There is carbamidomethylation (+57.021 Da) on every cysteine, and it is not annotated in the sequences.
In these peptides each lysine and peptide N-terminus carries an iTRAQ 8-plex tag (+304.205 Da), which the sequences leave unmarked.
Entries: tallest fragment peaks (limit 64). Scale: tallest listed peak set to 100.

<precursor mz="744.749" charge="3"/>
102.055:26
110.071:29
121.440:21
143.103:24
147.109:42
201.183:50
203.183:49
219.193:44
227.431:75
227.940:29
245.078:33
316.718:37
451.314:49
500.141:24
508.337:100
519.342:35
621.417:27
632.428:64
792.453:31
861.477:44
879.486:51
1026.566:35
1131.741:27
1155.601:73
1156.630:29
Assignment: TLLCSFEVLDELGK - 99%
Modified residues: only the fixed ones | Intensity explained: 54% | Bond coverage: 9 of 13 | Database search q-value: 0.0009 | Neutral mass: 2231.225 Da | Order taken from the database: T1-L2, V8-E11
Peaks accounted for:
102.055:26 imm(E)
110.071:29 unassigned
121.440:21 unassigned
143.103:24 unassigned
147.109:42 unassigned
201.183:50 unassigned
203.183:49 unassigned
219.193:44 unassigned
227.431:75 unassigned
227.940:29 unassigned
245.078:33 internal-DE
316.718:37 unassigned
451.314:49 y(1)
500.141:24 unassigned
508.337:100 y(2)
519.342:35 b(2)
621.417:27 y(3)
632.428:64 b(3)
792.453:31 b(4)
861.477:44 b(5)-H2O
879.486:51 b(5)
1026.566:35 b(6)
1131.741:27 unassigned
1155.601:73 b(7)
1156.630:29 unassigned

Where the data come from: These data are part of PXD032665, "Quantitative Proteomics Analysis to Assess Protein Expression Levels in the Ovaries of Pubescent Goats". The origin of the sample is Capra hircus. Conditions of this sample: strain: Anhui white goat; material: ovary; itraq mix: prepubertal and pubertal ovaries. The peptides result from digestion with trypsin. MS/MS acquired on Q Exactive HF.